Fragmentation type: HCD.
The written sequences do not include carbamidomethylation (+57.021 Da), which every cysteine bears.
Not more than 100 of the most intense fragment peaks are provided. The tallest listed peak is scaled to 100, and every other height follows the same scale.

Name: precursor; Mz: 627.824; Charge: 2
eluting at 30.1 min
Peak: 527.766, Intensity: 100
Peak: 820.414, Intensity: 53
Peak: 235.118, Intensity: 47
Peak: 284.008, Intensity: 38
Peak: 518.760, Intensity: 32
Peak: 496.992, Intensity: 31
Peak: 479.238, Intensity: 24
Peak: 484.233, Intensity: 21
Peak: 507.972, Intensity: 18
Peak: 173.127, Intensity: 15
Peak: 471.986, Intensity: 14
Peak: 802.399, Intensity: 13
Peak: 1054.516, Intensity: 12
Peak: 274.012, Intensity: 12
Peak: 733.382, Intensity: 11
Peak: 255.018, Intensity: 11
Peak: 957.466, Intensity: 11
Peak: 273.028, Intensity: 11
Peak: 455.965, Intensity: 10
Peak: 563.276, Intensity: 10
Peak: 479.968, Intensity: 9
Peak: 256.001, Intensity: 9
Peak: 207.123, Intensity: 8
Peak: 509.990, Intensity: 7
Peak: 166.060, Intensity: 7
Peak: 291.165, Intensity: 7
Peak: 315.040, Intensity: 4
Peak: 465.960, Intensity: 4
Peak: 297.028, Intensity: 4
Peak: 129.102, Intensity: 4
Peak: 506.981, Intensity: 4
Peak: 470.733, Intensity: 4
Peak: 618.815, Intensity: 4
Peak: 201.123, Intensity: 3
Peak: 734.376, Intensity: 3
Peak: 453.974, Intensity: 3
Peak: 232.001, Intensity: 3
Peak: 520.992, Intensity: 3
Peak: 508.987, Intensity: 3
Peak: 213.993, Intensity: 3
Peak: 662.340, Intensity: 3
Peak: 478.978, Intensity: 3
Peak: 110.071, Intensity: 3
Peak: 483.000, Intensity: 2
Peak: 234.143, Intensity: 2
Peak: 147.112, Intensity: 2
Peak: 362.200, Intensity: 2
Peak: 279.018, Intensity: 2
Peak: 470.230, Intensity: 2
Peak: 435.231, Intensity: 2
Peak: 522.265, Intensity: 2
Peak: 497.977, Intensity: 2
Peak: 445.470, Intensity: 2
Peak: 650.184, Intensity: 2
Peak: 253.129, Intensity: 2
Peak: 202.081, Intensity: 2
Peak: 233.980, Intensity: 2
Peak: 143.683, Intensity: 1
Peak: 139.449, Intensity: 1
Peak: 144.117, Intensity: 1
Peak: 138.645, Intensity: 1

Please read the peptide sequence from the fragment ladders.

Precursor at m/z 627.824 and 2+, hence neutral mass 1253.633 Da.

y ladder from the C-terminus, baseline water + proton = 19.018:
y1 147.112: +128.094 = K
y2 234.143: +87.031 = S
y3 291.165: +57.022 = G
y4 362.200: +71.035 = A
y6 563.276: +201.076 = maybe N + S; order not shown
y7 662.340: +99.064 = V
y8 733.382: +71.042 = A
y9 820.414: +87.032 = S
y10 957.466: +137.052 = H
y11 1054.516: +97.050 = P
Difference between MH+ and the last y ion: 200.12 = maybe L/I + S, or T + V; order not shown

b series, N-terminal end first, starting from the mass of a proton (1.007):
b2 201.123: +200.116 = maybe L/I + S, or T + V; order not shown
b4 435.231: +234.108 = maybe A + Y, or F + S, or H + P; order not shown
b5 522.265: +87.034 = S

These singly charged ions give only part of the sequence: [200.116 Da]PHSAV[201.076 Da]AGSK.

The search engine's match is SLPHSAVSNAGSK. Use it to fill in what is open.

Gap 200.116 -> SL (200.116)
Gap 201.076 -> SN (201.075)
Whole peptide: calculated 1253.636 Da, measured 1253.633.

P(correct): 99%
Assigned peaks: immonium H = 110.071, y1-H2O = 129.102, y1 = 147.112, a2 = 173.127, b2 = 201.123, int SN = 202.081, int PH-CO = 207.123, y2 = 234.143, int PH = 235.118, y3 = 291.165, y4 = 362.200, b4 = 435.231, y10-H2O 2+ = 470.230, y10-NH3 2+ = 470.733, y10 2+ = 479.238, y11-H2O 2+ = 518.760, b5 = 522.265, y11 2+ = 527.766, y6 = 563.276, precursor-H2O 2+ = 618.815, y7 = 662.340, y8 = 733.382, y9-H2O = 802.399, y9 = 820.414, y10 = 957.466, y11 = 1054.516